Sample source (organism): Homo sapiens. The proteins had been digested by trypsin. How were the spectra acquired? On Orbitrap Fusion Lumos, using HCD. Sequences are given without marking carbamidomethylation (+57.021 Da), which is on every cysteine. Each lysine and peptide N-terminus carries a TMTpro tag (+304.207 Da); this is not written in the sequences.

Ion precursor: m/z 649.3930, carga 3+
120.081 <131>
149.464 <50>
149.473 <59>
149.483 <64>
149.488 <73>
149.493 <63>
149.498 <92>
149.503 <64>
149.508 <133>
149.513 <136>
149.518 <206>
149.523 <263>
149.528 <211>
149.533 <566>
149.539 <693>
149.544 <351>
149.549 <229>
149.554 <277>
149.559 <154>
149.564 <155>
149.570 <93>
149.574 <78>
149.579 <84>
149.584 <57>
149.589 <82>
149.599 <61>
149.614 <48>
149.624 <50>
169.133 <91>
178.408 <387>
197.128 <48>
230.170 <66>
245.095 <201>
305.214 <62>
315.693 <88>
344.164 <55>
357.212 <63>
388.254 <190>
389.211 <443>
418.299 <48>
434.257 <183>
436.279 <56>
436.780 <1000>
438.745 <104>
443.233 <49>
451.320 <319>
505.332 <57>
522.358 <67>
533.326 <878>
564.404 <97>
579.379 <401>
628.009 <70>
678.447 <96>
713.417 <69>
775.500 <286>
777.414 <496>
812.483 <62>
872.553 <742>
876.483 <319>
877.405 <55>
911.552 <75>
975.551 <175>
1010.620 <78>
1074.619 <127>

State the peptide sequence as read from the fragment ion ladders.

The precursor sits at m/z 649.3930 with charge 3+, so the neutral mass is 1945.157 Da.

y ions, from the C-terminus, starting at water plus a proton (19.018):
y1 451.320: +432.302 = K(+304.21)
y2 522.358: +71.038 = A
y3 579.379: +57.021 = G
y4 678.447: +99.068 = V
y5 775.500: +97.053 = P
y6 872.553: +97.053 = P
From the last y ion to the whole peptide (MH+): 1073.61 = unidentified residues

b series, reading in from the N-terminus, initial value a proton (1.007):
b1 434.257: +433.250 = E with the terminal +304.21
b2 533.326: +99.069 = V
b4 777.414: +244.088 = maybe D + E, or M(+15.99) + P; order not shown
b5 876.483: +99.069 = V
b6 975.551: +99.068 = V
b7 1074.619: +99.068 = V

Reading, N- to C-terminus: EV<gap 244.088>VVVPPVGAK (unresolved stretches are given as masses).

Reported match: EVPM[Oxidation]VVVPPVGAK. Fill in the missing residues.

244.088 Da is PM[Oxidation], whose residues add up to 244.088.
Whole peptide: calculated 1945.157 Da, measured 1945.157.

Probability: 0.99
Assigned peaks:
| m/z | ion |
|---|---|
| 169.133 | internal-VP-CO |
| 197.128 | internal-VP |
| 245.095 | internal-PM[Oxidation] |
| 305.214 | intact tag |
| 344.164 | internal-VPM[Oxidation] |
| 388.254 | y5²⁺ |
| 434.257 | b1 |
| 436.780 | y6²⁺ |
| 443.233 | internal-VPM[Oxidation]V |
| 451.320 | y1 |
| 505.332 | a2 |
| 522.358 | y2 |
| 533.326 | b2 |
| 579.379 | y3 |
| 678.447 | y4 |
| 713.417 | b4-CH4SO |
| 775.500 | y5 |
| 777.414 | b4 |
| 812.483 | b5-CH4SO |
| 872.553 | y6 |
| 876.483 | b5 |
| 911.552 | b6-CH4SO |
| 975.551 | b6 |
| 1010.620 | b7-CH4SO |
| 1074.619 | b7 |